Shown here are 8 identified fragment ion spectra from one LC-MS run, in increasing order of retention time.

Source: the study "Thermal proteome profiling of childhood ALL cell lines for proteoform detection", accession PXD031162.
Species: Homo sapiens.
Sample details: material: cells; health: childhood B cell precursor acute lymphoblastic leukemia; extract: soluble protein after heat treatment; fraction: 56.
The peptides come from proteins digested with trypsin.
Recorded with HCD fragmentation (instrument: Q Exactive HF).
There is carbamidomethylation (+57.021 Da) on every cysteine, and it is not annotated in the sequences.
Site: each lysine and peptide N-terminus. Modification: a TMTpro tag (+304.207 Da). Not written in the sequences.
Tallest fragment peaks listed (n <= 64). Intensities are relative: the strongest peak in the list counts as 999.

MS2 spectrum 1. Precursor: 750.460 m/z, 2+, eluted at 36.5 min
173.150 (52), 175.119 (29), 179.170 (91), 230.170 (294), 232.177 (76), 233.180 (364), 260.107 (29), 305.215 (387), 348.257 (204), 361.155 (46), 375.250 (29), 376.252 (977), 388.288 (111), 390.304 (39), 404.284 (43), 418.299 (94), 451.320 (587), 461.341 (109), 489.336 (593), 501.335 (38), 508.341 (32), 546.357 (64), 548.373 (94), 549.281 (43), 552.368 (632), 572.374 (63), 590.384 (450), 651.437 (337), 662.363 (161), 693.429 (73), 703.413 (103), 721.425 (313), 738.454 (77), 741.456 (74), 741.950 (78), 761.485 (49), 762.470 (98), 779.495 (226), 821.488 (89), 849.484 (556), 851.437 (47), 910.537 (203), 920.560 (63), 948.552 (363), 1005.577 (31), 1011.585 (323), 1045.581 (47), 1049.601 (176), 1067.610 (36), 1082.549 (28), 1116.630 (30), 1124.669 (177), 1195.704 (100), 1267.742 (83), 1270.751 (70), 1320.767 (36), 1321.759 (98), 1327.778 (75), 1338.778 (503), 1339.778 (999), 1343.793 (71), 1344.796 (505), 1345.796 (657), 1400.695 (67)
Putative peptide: AITMQVTK
Conf.: 99%
Mods: only the fixed ones
Protein match: ATP-dependent DNA helicase Q1 (RECQL, P46063)
Position in protein: 585-592
Order not shown by the fragments: none
Peaks accounted for: MQ internal (260.107), cleaved tag (305.215), a1 (348.257), TMQ internal (361.155), b1 (376.252), y1 (451.320), a2 (461.341), b2 (489.336), y2 (552.368), b3-H2O (572.374), b3 (590.384), y3 (651.437), a4 (693.429), b4-H2O (703.413), b4 (721.425), prec-H2O^2+ (741.456), prec-NH3^2+ (741.950), y4-H2O (761.485), y4-NH3 (762.470), y4 (779.495), a5 (821.488), b5 (849.484), y5 (910.537), a6 (920.560), b6 (948.552), y6 (1011.585), b7 (1049.601), y7 (1124.669)

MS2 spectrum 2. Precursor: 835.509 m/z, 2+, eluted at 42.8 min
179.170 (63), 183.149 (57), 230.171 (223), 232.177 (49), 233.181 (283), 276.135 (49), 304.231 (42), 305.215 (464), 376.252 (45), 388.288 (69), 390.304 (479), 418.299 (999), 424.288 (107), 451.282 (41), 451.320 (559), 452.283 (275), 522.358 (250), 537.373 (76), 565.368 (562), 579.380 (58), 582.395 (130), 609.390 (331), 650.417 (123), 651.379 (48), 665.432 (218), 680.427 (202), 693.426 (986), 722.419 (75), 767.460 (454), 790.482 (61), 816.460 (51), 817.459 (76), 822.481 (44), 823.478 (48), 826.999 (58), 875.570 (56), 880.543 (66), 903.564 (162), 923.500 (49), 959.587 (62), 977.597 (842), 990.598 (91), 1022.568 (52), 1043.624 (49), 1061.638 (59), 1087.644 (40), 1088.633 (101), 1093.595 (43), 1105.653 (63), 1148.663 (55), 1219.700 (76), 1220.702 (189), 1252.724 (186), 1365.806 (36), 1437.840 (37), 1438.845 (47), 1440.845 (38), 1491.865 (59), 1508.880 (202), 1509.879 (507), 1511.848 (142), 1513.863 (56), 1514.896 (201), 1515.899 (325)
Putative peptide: IFQPISASAK
Conf.: 99%
Mods: only the fixed ones
Protein match: Intermembrane lipid transfer protein VPS13C (VPS13C, Q709C8)
Position in protein: 295-304
Order not shown by the fragments: none
Peaks accounted for: FQ internal (276.135), cleaved tag (305.215), a1 (390.304), b1 (418.299), y1 (451.320), y2 (522.358), a2 (537.373), b2 (565.368), y3 (609.390), a3 (665.432), y4 (680.427), b3 (693.426), y5 (767.460), b4 (790.482), prec-NH3^2+ (826.999), a5 (875.570), y6 (880.543), b5 (903.564), y7-H2O (959.587), y7 (977.597), b6 (990.598), b7-H2O (1043.624), b7 (1061.638), y8-H2O (1087.644), y8-NH3 (1088.633), y8 (1105.653), b8 (1148.663), b9 (1219.700), y9 (1252.724)

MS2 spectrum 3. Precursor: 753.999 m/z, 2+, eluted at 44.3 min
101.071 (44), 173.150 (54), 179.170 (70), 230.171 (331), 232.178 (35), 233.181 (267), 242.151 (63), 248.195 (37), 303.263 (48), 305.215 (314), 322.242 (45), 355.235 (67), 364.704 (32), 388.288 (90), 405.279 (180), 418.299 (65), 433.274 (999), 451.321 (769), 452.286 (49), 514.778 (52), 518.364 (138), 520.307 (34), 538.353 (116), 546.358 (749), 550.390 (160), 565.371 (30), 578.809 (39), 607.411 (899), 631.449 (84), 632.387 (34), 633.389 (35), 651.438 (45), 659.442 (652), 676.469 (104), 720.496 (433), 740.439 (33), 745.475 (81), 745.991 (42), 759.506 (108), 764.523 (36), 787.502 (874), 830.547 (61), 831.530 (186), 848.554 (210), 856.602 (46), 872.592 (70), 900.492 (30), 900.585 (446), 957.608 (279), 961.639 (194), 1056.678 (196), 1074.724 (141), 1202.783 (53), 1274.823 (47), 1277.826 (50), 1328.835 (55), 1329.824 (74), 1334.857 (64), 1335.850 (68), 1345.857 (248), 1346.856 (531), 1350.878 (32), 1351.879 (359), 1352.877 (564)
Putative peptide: QLLQIGVK
Conf.: 99%
Mods: only the fixed ones
Protein match: AP-2 complex subunit alpha-1 (AP2A1, O95782)
Position in protein: 759-766
Order not shown by the fragments: none
Peaks accounted for: Q immonium (101.071), LQ internal (242.151), cleaved tag (305.215), LLQ internal (355.235), a1 (405.279), b1 (433.274), y1 (451.321), a2 (518.364), b2 (546.358), y2 (550.390), y3 (607.411), a3 (631.449), b3 (659.442), y4 (720.496), a4 (759.506), b4 (787.502), y5-NH3 (831.530), y5 (848.554), a5 (872.592), b5 (900.585), b6 (957.608), y6 (961.639), b7 (1056.678), y7 (1074.724)

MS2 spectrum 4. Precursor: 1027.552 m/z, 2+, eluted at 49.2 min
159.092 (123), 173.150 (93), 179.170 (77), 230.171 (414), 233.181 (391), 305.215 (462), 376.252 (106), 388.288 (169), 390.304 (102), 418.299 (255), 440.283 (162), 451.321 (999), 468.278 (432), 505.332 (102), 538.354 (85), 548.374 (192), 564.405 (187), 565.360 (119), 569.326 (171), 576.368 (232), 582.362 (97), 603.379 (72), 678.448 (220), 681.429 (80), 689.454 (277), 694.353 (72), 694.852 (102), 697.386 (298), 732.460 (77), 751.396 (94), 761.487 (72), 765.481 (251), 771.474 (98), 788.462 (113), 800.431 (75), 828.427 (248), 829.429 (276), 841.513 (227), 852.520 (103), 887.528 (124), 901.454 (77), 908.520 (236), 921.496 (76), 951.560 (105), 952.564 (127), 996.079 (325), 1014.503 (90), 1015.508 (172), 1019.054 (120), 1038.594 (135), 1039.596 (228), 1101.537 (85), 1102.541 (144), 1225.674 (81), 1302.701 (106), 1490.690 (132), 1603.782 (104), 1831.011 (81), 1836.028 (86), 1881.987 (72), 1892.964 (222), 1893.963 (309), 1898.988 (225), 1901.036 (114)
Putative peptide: YTQMWSWSNIK isolated at M+2
Conf.: 99%
Mods: only the fixed ones
Protein match: Intermembrane lipid transfer protein VPS13C (VPS13C, Q709C8)
Position in protein: 389-399
Order not shown by the fragments: none
Peaks accounted for: W immonium (159.092), cleaved tag (305.215), a1 (440.283), y1 (451.321), b1 (468.278), y2 (564.405), b2 (569.326), y3 (678.448), b3 (697.386), y4 (765.481), a4 (800.431), b4 (828.427), b4 isotope (829.429), y5 (951.560), y5 isotope (952.564), b5 (1014.503), b5 isotope (1015.508), y6 (1038.594), y6 isotope (1039.596), b6 (1101.537), b6 isotope (1102.541)

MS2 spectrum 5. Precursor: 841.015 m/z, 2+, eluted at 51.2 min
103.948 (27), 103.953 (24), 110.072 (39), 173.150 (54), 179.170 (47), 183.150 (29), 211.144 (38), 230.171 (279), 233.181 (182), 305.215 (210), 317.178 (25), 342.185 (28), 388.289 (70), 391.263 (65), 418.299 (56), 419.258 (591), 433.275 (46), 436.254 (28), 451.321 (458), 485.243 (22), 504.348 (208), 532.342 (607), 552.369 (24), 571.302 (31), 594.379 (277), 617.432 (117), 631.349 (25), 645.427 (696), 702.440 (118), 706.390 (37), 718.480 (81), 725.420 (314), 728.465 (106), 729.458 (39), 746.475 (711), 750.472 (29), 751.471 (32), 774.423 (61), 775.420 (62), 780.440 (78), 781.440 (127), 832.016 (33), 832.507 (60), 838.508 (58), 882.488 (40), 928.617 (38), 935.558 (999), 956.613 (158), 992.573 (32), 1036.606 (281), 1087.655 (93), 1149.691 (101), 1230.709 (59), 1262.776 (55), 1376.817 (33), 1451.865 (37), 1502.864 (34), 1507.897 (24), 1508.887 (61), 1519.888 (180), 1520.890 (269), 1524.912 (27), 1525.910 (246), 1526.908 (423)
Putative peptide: NLLTPLME[Methyl]K
Conf.: 90%
Mods: methylation on E8
Protein match: Exportin-T (XPOT, O43592)
Position in protein: 619-627
Order not shown by the fragments: none
Peaks accounted for: PL-CO internal (183.150), PL internal (211.144), cleaved tag (305.215), PLM internal (342.185), a1 (391.263), b1 (419.258), y1 (451.321), PLME[Methyl] internal (485.243), a2 (504.348), b2 (532.342), y2 (594.379), a3 (617.432), b3 (645.427), a4 (718.480), y3 (725.420), b4-H2O (728.465), b4 (746.475), prec-H2O^2+ (832.016), prec-NH3^2+ (832.507), y4 (838.508), a6 (928.617), y5 (935.558), b6 (956.613), y6 (1036.606), b7 (1087.655), y7 (1149.691), b8 (1230.709), y8 (1262.776)

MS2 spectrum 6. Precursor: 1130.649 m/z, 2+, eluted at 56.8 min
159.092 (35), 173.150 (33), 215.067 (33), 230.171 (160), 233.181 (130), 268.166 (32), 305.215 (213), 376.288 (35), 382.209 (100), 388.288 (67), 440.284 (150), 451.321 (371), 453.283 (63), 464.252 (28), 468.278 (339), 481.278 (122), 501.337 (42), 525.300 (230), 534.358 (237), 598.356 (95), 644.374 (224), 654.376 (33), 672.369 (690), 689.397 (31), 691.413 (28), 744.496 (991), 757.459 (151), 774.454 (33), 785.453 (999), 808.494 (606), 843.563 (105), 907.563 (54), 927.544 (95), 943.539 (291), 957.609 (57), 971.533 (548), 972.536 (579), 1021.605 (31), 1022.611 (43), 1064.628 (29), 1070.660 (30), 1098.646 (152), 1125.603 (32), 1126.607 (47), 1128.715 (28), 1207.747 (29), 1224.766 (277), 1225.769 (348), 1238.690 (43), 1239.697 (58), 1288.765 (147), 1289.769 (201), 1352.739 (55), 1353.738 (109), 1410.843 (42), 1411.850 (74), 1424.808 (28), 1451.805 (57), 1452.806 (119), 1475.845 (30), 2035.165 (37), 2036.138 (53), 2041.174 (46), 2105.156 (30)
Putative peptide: YGFLWPGLNVPLM[Oxidation]K isolated at M+1
Conf.: 99%
Mods: oxidation on M13
Protein match: Small ribosomal subunit protein uS5m (MRPS5, P82675)
Position in protein: 137-150
Order not shown by the fragments: P6-G7, P11-L12
Peaks accounted for: W immonium (159.092), PGL internal (268.166), cleaved tag (305.215), PGLN internal (382.209), a1 (440.284), y1 (451.321), b1 (468.278), PGLNV internal (481.278), b2 (525.300), y2-CH4SO (534.358), y2 (598.356), a3 (644.374), b3 (672.369), y4-CH4SO (744.496), a4 (757.459), b4 (785.453), y4 (808.494), y5-CH4SO (843.563), y5 (907.563), a5 (943.539), y6-CH4SO (957.609), b5 (971.533), b5 isotope (972.536), y6 (1021.605), y6 isotope (1022.611), b7 (1125.603), b7 isotope (1126.607), y9-CH4SO (1224.766), y9-CH4SO isotope (1225.769), b8 (1238.690), b8 isotope (1239.697), y9 (1288.765), y9 isotope (1289.769), b9 (1352.739), b9 isotope (1353.738), y10-CH4SO (1410.843), y10-CH4SO isotope (1411.850), b10 (1451.805), b10 isotope (1452.806)

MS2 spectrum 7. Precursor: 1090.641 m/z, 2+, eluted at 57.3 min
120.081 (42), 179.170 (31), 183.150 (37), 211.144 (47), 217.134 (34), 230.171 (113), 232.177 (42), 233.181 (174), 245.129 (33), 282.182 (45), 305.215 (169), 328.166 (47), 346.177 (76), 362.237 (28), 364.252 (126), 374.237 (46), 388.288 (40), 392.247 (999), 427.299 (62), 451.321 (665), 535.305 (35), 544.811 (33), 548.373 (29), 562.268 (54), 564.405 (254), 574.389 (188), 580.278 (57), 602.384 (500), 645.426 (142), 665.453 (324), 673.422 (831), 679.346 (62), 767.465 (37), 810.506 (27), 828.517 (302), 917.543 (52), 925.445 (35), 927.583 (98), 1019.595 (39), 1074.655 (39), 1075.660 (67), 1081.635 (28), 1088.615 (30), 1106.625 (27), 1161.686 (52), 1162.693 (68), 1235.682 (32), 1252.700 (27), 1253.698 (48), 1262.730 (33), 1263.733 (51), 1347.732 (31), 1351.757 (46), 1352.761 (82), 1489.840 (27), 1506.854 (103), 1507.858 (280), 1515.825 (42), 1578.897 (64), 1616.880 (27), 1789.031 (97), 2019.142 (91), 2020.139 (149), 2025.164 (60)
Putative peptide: SPLAPFTSFVYTIK isolated at M+1
Conf.: 99%
Mods: only the fixed ones
Protein match: DNA repair protein RAD51 homolog 2 (RAD51B, O15315)
Position in protein: 325-338
Order not shown by the fragments: P2-L3, P5-F6
Peaks accounted for: F immonium (120.081), PL-CO internal (183.150), PL internal (211.144), PF-CO internal (217.134), PF internal (245.129), PLA internal (282.182), cleaved tag (305.215), PFT-H2O internal (328.166), PFT internal (346.177), a1 (364.252), b1 (392.247), y1 (451.321), y2 (564.405), a3 (574.389), PFTSF internal (580.278), b3 (602.384), a4 (645.426), y3 (665.453), b4 (673.422), PFTSFV internal (679.346), y4-H2O (810.506), y4 (828.517), b6 (917.543), y5 (927.583), y6 (1074.655), y6 isotope (1075.660), prec-NH3^2+ (1081.635), y7 (1161.686), y7 isotope (1162.693), b9 (1252.700), b9 isotope (1253.698), y8 (1262.730), y8 isotope (1263.733), b10 (1351.757), b10 isotope (1352.761), y10-NH3 (1489.840), y10 (1506.854), y10 isotope (1507.858)

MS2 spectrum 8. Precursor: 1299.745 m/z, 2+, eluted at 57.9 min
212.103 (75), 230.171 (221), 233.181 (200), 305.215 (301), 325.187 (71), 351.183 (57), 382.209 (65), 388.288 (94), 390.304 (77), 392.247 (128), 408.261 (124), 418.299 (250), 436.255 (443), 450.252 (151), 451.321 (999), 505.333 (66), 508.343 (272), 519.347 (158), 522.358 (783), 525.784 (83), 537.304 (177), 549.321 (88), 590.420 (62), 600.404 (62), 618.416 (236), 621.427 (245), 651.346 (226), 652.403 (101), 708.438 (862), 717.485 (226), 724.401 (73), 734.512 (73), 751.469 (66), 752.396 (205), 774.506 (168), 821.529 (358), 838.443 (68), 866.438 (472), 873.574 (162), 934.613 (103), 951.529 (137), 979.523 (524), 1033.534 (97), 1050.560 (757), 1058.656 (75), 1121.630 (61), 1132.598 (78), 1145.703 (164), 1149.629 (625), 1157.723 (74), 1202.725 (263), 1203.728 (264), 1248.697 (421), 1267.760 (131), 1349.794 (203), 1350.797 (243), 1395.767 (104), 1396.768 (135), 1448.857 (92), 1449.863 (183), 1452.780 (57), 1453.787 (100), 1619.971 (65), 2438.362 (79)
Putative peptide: MTNTNLAVVFGPNLLWAK isolated at M+1
Conf.: 99%
Mods: only the fixed ones
Protein match: Rho GTPase-activating protein 1 (ARHGAP1, Q07960)
Position in protein: 387-404
Order not shown by the fragments: P12-N13
Peaks accounted for: PN internal (212.103), cleaved tag (305.215), PNL internal (325.187), GPNL internal (382.209), a1 (408.261), b1 (436.255), y1 (451.321), y2-NH3 (505.333), y2 (522.358), b2 (537.304), b3 (651.346), y3 (708.438), a4 (724.401), b4 (752.396), y4 (821.529), a5 (838.443), b5 (866.438), y5 (934.613), a6 (951.529), b6 (979.523), b7-NH3 (1033.534), b7 (1050.560), a8 (1121.630), b8-NH3 (1132.598), y7 (1145.703), b8 (1149.629), y8 (1202.725), y8 isotope (1203.728), b9 (1248.697), y9 (1349.794), y9 isotope (1350.797), b10 (1395.767), b10 isotope (1396.768), y10 (1448.857), y10 isotope (1449.863), b11 (1452.780), b11 isotope (1453.787)